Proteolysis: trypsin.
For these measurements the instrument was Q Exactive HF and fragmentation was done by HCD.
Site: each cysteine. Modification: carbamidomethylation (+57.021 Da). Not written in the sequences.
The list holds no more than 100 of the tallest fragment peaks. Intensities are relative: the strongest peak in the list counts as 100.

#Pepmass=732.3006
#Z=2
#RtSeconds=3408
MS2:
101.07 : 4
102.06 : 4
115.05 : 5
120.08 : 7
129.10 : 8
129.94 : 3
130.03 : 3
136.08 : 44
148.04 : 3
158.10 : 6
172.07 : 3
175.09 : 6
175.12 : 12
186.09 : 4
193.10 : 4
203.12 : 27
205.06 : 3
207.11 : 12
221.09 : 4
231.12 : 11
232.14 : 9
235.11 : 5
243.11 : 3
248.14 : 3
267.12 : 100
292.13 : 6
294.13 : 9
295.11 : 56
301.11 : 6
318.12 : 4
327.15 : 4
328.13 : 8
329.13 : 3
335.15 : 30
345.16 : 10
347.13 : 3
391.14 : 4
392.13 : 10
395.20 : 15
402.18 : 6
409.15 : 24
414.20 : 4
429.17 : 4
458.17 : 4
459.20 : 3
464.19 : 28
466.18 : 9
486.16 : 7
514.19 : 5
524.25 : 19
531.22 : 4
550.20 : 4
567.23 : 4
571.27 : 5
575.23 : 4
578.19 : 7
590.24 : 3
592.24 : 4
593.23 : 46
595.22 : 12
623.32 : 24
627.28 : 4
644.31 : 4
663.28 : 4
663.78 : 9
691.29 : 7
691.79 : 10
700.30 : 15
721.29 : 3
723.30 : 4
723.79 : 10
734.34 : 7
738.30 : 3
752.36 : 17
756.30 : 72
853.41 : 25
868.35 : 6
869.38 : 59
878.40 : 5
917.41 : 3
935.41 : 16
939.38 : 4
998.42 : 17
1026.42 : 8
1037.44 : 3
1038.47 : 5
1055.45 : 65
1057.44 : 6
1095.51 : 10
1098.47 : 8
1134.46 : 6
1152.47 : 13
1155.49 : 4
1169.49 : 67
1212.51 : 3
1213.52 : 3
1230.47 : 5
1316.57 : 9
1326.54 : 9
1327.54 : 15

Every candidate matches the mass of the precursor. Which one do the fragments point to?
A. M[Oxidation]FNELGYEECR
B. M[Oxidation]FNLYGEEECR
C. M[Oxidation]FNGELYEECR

M[Oxidation]FNGELYEECR, choice C. The b and y ions that match come to 10 for A, 9 for B and 14 for C.

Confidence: 99%
Peaks accounted for: [(267.12, "a2"), (756.30, "y5"), (1169.49, "y9"), (1055.45, "y8"), (869.38, "y6"), (295.11, "b2"), (593.23, "y4"), (136.08, "Y immonium"), (335.15, "y2"), (464.19, "y3"), (409.15, "b3"), (998.42, "y7"), (700.30, "prec-CH4SO^2+"), (1152.47, "y9-NH3"), (175.12, "y1"), (595.22, "b5"), (345.16, "b3-CH4SO"), (723.79, "prec-NH3^2+"), (392.13, "b3-NH3"), (466.18, "b4"), (1316.57, "y10"), (120.08, "F immonium"), (578.19, "b5-NH3"), (402.18, "b4-CH4SO"), (301.11, "int(NGE)"), (644.31, "b6-CH4SO"), (567.23, "a5"), (391.14, "b3-H2O"), (575.23, "y4-H2O"), (723.30, "prec-H2O^2+"), (318.12, "y2-NH3"), (414.20, "int(NGEL)"), (102.06, "E immonium"), (1037.44, "y8-H2O"), (172.07, "int(NG)")]
Likely interfering peptide: KPESEYGSGYGGQTEVEYGR [z=3] - y2 232.14, y3 395.20, y4 524.25, y5 623.32, y6 752.36, y7 853.41, b9 935.41, y10 1095.51, b10 1098.47, b11 1155.49, b12 1212.51